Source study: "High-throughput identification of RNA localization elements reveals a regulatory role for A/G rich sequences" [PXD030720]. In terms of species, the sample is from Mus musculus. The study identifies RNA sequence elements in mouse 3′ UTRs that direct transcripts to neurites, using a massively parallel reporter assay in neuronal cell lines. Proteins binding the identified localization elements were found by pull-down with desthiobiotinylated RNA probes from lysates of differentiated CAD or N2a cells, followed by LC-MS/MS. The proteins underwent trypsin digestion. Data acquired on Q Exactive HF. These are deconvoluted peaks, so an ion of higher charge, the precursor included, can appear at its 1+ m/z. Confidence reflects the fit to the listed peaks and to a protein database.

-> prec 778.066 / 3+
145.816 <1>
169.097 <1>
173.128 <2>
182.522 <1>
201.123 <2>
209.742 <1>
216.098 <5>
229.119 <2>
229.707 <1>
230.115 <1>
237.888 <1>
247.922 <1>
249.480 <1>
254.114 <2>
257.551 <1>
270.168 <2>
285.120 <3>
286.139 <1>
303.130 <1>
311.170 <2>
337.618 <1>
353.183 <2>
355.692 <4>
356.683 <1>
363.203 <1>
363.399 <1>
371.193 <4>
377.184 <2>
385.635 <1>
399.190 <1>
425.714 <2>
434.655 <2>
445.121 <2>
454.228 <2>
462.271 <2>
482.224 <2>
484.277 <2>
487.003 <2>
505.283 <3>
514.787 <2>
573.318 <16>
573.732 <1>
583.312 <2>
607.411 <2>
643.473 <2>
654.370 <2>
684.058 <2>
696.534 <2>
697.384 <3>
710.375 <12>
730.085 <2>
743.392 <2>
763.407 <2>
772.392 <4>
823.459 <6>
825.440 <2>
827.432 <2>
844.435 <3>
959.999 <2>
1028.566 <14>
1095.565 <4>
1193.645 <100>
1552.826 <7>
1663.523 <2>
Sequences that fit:
1. QSSLTQYMSIPSSVIHPAMVR (probable, 90%)
Modified residues: none | Intensity explained: 65% | Protein's organism: Mus musculus | Measured neutral mass: 2331.176 Da | Order not shown by the fragments: Q1-S2, L4-Q6, Y7-M8, S9-I10, P11-S12, S13-V14, P17-R21
Fragment matches:
ion	m/z
y5	573.318
y6	710.375
y6 2+	355.692
y7	823.459
y9 2+	505.283
y11	1193.645
y13 2+	697.384
y15 2+	844.435
b2	216.098
b3	303.130
b3-H2O	285.120
b4-NH3	399.190
precursor-NH3 3+	772.392
internal PA	169.097
internal SL-CO	173.128
internal SL	201.123
internal TQ	230.115
internal PSSV	371.193
internal PSSVI	484.277